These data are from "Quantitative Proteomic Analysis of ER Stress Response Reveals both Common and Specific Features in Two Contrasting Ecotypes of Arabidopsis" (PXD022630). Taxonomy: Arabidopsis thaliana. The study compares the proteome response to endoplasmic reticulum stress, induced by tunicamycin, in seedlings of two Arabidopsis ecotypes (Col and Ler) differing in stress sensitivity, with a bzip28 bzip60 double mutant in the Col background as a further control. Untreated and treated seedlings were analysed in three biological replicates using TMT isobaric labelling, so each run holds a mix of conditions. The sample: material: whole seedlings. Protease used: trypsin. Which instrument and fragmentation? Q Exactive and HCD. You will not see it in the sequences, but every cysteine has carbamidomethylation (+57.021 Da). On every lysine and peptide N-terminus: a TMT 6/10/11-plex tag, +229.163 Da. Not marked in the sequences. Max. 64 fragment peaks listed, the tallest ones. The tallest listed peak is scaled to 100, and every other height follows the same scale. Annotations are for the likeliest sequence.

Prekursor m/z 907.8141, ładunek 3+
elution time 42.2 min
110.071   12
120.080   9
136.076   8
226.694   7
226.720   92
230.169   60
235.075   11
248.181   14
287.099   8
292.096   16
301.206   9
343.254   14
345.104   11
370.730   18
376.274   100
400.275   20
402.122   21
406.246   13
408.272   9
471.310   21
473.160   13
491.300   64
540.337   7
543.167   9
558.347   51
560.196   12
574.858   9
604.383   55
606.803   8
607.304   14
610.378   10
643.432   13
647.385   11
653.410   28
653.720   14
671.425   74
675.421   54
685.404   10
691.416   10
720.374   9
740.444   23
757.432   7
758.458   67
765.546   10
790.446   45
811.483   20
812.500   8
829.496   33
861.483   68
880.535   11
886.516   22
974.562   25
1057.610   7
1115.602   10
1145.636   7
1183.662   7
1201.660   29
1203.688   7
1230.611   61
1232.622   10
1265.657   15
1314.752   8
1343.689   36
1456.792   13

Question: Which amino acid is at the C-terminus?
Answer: Residue: lysine (K).

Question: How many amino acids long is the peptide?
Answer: Number of residues: 23.

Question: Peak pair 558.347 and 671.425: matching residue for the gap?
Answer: The two peaks differ by 113.078; this matches leucine or isoleucine (L/I), residue mass 113.084.

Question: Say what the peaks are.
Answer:
230.169  whole tag
235.075  internal-SM[Oxidation]
287.099  internal-GND
292.096  internal-GSM[Oxidation]
301.206  b1
345.104  internal-NDD
376.274  y1
400.275  b2
402.122  internal-GNDD
471.310  b3
491.300  y2
540.337  b4-H2O
558.347  b4
604.383  y3
643.432  a5
653.410  b5-H2O
671.425  b5
675.421  y4
740.444  b6-H2O
758.458  b6
790.446  y5
811.483  b7-H2O
812.500  b7-H2O isotope
829.496  b7
861.483  y6
886.516  b8
974.562  y7
1057.610  y8-CH4SO
1201.660  y10-CH4SO
1230.611  b11
1265.657  y10
1314.752  y11-CH4SO
1343.689  b12

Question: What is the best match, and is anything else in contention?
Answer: AVASISAGNDDLIGSM[Oxidation]IADAIDK
Conf.: firm, 99%

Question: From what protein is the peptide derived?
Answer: Chaperonin 60 subunit alpha 1, chloroplastic (CPN60A1, P21238), residues 190 to 212 (not unique: other genes encoding it, 1).

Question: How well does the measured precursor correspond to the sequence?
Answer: The theoretical value, m/z 907.8175, yields a relative error of -3.8 ppm.

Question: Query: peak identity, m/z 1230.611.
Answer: The annotation at m/z 1230.611 is b11, which stands for the first 11 residues (AVASISAGNDD), charge 1+.